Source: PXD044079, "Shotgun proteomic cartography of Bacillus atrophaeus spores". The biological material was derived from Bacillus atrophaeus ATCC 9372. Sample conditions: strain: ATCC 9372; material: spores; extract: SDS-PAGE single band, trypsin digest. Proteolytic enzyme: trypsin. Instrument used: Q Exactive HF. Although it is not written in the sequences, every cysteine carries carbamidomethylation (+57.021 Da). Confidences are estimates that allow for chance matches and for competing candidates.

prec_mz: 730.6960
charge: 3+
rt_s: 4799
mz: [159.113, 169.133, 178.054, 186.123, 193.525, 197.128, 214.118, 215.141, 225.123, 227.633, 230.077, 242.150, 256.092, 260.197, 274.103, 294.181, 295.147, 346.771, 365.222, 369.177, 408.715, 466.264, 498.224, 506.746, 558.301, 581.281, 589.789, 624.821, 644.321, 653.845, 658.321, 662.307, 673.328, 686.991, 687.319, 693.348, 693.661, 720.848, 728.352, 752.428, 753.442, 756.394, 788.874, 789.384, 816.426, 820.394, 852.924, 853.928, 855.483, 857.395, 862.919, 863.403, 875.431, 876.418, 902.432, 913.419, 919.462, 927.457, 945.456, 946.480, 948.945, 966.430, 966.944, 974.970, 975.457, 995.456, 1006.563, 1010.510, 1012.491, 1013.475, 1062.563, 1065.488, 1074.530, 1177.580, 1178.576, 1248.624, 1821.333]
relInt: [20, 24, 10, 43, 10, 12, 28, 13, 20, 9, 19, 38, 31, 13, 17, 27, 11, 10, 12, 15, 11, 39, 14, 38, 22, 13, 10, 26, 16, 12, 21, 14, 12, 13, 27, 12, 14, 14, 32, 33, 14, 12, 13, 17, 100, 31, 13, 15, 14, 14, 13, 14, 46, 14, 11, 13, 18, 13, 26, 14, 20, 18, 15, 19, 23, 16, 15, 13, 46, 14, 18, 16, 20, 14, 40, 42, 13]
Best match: IQEDKHNEAIHFFDTAFK
P(correct): 0.90
Other contenders: n/a
Mods: none; Formula: C100H144N26O30; Calculated mass: 2189.0542 Da; Precursor error: +5.5 ppm; Backbone bonds with an ion: 11 of 17; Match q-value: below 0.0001; Source protein: Response regulator aspartate phosphatase (BATR1942_09930, A0ABN3ZBF2); Residues: 219-236; Species: Bacillus atrophaeus; Order taken from the database: I1-Q2, E3-D4, H6-A9, F17-K18
Peak assignments:
225.123: b2-NH3
242.150: b2
294.181: y2
365.222: y3
466.264: y4
506.746: y8^2
581.281: y5
589.789: b10^2
658.321: b11^2
728.352: y6
788.874: y13^2
852.924: y14^2
862.919: b14^2
875.431: y7
913.419: b15^2
948.945: b16^2
974.970: y16^2
995.456: y8-NH3
1012.491: y8
1013.475: b17-H2O^2
1065.488: b9
1178.576: b10